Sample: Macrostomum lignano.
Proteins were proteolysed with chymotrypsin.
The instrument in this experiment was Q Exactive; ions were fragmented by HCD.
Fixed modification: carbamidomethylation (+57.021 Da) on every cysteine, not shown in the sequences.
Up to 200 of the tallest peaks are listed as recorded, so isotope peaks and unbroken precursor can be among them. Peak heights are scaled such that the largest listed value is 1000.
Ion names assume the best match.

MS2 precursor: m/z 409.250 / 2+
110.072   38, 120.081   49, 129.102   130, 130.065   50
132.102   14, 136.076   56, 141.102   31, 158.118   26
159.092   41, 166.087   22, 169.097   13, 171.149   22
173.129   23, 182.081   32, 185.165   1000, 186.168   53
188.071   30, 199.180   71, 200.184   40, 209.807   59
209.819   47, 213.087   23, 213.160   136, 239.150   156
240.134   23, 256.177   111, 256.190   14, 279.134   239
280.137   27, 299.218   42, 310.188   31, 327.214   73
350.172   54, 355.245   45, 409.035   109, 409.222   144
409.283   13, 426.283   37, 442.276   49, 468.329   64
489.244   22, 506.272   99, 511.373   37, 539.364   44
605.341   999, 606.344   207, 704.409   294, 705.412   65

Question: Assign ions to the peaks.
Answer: a2 at 185.165, y5 at 605.341, y6 at 704.409, y2 at 279.134, y5 iso1 at 606.344, b2 at 213.160, int VR at 256.177, y4 at 506.272, int VRA at 327.214, y6 iso1 at 705.412, b4 at 468.329, imm. Y at 136.076, y3 at 350.172, a2 iso1 at 186.168, int VVR at 355.245, b5 at 539.364, int VVRA at 426.283, a5 at 511.373, y1 at 182.081, int AP-CO at 141.102, y2 iso1 at 280.137, y4-NH3 at 489.244, int AP at 169.097

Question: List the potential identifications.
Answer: LVVRAPY
Posterior probability: 99%
Also possible: none

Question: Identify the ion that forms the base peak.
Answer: Ion a2 is the peak at m/z 185.165: the first 2 residues (LV), charge 1+, minus CO.